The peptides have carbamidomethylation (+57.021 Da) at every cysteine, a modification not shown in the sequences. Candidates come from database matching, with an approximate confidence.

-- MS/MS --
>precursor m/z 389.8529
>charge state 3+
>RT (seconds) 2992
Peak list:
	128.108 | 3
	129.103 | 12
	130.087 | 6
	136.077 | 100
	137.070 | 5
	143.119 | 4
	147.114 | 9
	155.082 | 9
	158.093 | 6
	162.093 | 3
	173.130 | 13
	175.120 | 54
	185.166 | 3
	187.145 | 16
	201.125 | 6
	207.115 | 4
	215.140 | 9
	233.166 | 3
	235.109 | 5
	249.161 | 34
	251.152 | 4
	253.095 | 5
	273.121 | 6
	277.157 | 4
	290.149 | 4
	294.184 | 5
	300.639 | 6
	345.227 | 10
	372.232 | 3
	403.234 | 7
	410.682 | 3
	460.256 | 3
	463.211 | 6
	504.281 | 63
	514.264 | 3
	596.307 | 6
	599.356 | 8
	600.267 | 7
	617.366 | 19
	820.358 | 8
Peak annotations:
175.120,y1 +R
463.211,y3 +QC
600.267,y4 +H
300.639,y4²⁺
820.358,y6 +GY
410.682,y6²⁺
235.109,b2 +FS
158.093,y1-NH3
207.115,a2
173.130,int SL-CO
201.125,int SL
136.077,immonium Y
Ranking:
1. FSLGYHQCR (confidence 99%)
Modified residues: only the fixed ones | Elemental formula: C51H74N16O14S | Theoretical neutral mass: 1166.5291 Da | Error: +6.6 ppm | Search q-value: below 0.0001 | Observed mass: 1166.537 Da | Order not shown by the fragments: F1-S2, G4-Y5, Q7-C8

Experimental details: This one is from Bombyx mori. Sample details: material: whole animal; time: egg, freshly laid (white); stage: egg. The enzyme used for digestion was trypsin. Instrument used: Orbitrap Exploris 480. Fragmentation used: HCD.